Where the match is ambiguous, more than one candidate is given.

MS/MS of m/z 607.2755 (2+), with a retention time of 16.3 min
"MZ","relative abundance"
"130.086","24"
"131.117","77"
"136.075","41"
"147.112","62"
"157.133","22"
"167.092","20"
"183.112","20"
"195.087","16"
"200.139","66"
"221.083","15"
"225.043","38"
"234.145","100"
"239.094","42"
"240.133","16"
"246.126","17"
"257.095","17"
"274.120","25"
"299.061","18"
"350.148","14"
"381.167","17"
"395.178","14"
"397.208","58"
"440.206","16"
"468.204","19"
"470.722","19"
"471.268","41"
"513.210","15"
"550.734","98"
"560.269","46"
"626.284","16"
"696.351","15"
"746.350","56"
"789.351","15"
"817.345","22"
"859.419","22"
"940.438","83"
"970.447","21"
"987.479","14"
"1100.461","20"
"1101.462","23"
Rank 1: LC(+57.02)GHWYYSK
Confidence: very high
Not ruled out: -
Molecular formula: C57H76N14O14S | Mass error: -1.8 ppm | Share of listed intensity explained: 64% | Cleavages seen: 7 of 8 | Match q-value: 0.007 | Measured neutral mass: 1212.536 Da
Peaks accounted for: y2 234.145; y8^2 550.734; y7 940.438; y1 147.112; y3 397.208; y5 746.350; y4 560.269; imm. Y 136.075; b2 274.120; y1-17 130.086; y8 isotope 1101.462; b6 817.345; GH-28 internal 167.092; y8 1100.461; y7^2 470.722; b4 468.204; GHW internal 381.167; a2 246.126; GH internal 195.087; a4 440.206; WYY internal 513.210; a6 789.351; WY internal 350.148

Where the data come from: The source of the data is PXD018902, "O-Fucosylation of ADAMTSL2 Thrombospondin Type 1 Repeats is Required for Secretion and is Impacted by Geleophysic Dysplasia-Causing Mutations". The sample was taken from Mus musculus. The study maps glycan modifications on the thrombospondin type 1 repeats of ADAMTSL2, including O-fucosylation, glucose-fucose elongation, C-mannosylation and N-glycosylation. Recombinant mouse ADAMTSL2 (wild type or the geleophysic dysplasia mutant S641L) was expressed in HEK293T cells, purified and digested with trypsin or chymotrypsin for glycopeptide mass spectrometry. Conditions of this sample: strain: HEK293T (expression host); material: purified recombinant ADAMTSL2-Myc-6xHis protein. Digested with trypsin. Which instrument and fragmentation? Q Exactive and HCD.